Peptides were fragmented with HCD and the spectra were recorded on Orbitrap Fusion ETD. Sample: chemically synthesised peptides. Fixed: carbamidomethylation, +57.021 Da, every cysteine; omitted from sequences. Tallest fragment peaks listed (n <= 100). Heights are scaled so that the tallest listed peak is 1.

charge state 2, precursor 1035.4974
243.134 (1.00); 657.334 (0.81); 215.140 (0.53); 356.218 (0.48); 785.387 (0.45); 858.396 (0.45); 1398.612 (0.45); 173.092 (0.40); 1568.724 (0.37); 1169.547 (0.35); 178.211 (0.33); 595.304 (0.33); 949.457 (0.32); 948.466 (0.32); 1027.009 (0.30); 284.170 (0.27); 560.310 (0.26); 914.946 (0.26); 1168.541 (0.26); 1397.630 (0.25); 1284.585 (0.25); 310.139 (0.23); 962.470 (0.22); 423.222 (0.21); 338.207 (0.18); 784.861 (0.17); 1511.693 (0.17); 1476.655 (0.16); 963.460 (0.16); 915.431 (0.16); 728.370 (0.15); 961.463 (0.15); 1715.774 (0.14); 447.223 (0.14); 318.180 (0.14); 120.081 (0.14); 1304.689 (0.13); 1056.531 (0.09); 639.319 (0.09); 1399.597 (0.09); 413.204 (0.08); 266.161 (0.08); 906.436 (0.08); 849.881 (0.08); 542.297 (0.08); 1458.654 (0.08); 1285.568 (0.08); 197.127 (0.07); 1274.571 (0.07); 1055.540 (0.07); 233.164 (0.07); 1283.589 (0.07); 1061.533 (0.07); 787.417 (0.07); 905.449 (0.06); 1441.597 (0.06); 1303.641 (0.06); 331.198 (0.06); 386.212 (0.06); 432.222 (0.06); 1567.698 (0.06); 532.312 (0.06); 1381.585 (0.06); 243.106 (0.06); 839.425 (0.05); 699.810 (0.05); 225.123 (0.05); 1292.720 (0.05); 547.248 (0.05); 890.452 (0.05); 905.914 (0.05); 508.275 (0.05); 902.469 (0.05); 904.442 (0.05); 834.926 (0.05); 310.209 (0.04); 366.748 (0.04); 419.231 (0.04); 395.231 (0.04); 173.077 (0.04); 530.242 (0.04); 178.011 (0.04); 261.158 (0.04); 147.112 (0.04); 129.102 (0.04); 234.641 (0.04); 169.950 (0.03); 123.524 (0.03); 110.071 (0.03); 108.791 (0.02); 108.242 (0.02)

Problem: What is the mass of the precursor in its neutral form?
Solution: That works out to 2068.980 Da: (m/z − 1.00728) × 2.

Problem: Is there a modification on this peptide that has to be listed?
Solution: None.

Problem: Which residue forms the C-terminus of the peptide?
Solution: Residue: lysine (K).

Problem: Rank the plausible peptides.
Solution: EIIFGLNDGYYGAPFEHK, 90%

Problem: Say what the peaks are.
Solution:
ion	m/z
y1	147.112
y2	284.170
y3	413.204
y5	657.334
y6	728.370
y7	785.387
y8	948.466
y10	1168.541
y11	1283.589
y12	1397.630
y14	1567.698
b2	243.134
b3	356.218
b5	560.310
b7	787.417
b8	902.469
b11	1285.568
b17^2	962.470
y1-H2O	129.102
y2-H2O	266.161
y5-H2O	639.319
y9-H2O^2	547.248
y16-H2O^2	905.449
y16-NH3^2	905.914
b2-H2O	225.123
b3-H2O	338.207
b5-H2O	542.297
a2	215.140
a5	532.312
parent-NH3^2	1027.009
int(IF-CO)	233.164
int(IF)	261.158
int(IFG)	318.180
int(FGLN)	432.222
immonium H	110.071
immonium F	120.081
y8 isotope	949.457
y10 isotope	1169.547

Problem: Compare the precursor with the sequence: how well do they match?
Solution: The mass error is -4.4 ppm, as the calculated m/z is 1035.5020.

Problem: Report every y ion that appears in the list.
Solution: y1, y2, y3, y5, y6, y7, y8, y10, y11, y12 and y14.

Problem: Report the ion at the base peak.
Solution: It is b2 at m/z 243.134: the first 2 residues (EI), charge 1+.

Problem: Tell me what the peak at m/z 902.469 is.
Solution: The peak at m/z 902.469 is assigned to b8, which represents the first 8 residues (EIIFGLND), charge 1+.